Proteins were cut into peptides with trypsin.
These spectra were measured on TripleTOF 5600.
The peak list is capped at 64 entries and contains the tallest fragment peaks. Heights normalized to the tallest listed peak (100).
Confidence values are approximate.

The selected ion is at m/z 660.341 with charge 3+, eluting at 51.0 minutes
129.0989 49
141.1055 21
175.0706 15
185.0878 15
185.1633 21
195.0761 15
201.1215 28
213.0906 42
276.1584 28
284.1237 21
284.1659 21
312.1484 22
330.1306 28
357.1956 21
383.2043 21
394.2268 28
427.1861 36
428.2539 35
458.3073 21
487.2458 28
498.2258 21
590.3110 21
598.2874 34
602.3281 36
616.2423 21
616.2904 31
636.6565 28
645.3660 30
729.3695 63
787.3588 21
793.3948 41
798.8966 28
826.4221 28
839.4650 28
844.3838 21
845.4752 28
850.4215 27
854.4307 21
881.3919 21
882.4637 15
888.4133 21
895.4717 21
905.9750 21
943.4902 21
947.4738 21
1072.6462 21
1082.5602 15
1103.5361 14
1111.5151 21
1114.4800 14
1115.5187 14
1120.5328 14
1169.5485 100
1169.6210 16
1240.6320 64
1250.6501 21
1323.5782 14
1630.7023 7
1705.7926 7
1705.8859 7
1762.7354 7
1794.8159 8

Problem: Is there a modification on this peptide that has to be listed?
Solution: Modifications to report: none.

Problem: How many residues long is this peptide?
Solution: The peptide is 19 residues long.

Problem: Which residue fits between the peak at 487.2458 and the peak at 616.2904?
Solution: Spacing 129.0446 -> glutamate (E), residue mass 129.0426.

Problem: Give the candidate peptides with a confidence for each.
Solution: APDVDIKAPEVDIEGPEGK, probability 0.90

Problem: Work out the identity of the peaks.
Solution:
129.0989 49 ?
141.1055 21 ?
175.0706 15 ?
185.0878 15 ?
185.1633 21 ?
195.0761 15 ?
201.1215 28 ?
213.0906 42 ?
276.1584 28 ?
284.1237 21 b3
284.1659 21 ?
312.1484 22 ?
330.1306 28 internal-DVD
357.1956 21 ?
383.2043 21 ?
394.2268 28 ?
427.1861 36 ?
428.2539 35 ?
458.3073 21 ?
487.2458 28 y5
498.2258 21 b5
590.3110 21 ?
598.2874 34 y6-H2O
602.3281 36 ?
616.2423 21 ?
616.2904 31 y6
636.6565 28 y18^3
645.3660 30 ?
729.3695 63 y7
787.3588 21 ?
793.3948 41 b8-NH3
798.8966 28 y15^2
826.4221 28 ?
839.4650 28 ?
844.3838 21 ?
845.4752 28 ?
850.4215 27 ?
854.4307 21 ?
881.3919 21 ?
882.4637 15 ?
888.4133 21 ?
895.4717 21 ?
905.9750 21 y17^2
943.4902 21 y9
947.4738 21 ?
1072.6462 21 ?
1082.5602 15 ?
1103.5361 14 ?
1111.5151 21 ?
1114.4800 14 ?
1115.5187 14 ?
1120.5328 14 ?
1169.5485 100 y11
1169.6210 16 ?
1240.6320 64 ?
1250.6501 21 b12
1323.5782 14 ?
1630.7023 7 ?
1705.7926 7 ?
1705.8859 7 ?
1762.7354 7 ?
1794.8159 8 ?